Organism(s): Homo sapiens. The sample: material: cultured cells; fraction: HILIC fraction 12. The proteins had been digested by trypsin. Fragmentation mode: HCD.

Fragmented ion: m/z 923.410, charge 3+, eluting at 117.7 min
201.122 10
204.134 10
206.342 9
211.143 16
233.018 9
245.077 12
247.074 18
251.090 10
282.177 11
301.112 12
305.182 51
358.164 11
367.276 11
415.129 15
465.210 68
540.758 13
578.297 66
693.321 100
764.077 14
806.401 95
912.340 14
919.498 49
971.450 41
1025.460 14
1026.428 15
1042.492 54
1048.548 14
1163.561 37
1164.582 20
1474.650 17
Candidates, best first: {"LPLASMDENAMDAN(+0.98)MDELLDLC(+57.02)TGK": "very likely, 90%", "LPLASMDENAMDANMDELLDLC(+57.02)TGK picked at isotope +1": "long shot, 5%"}
The 1 Da shift has two readings: isotope or deamidation.
Modified residues: deamidation on N14 and carbamidomethylation on C22
Monoisotopic mass: 2767.2061 Da
Backbone bonds with an ion: 12 of 24
Taxon: Homo sapiens
Precursor neutral mass: 2767.208 Da
Stretches of unproven order: L1-P2, L3-N9, M11-M15, G24-K25
Annotation, assuming the first:
y2 204.134
b2 211.143
int(DE) 245.077
int(MD) 247.074
y3 305.182
int(DEL) 358.164
y4 465.210
y5 578.297
y6 693.321
y7 806.401
y8 919.498
b9 971.450
b10-NH3 1025.460
b10 1042.492
y9 1048.548
y10 1163.561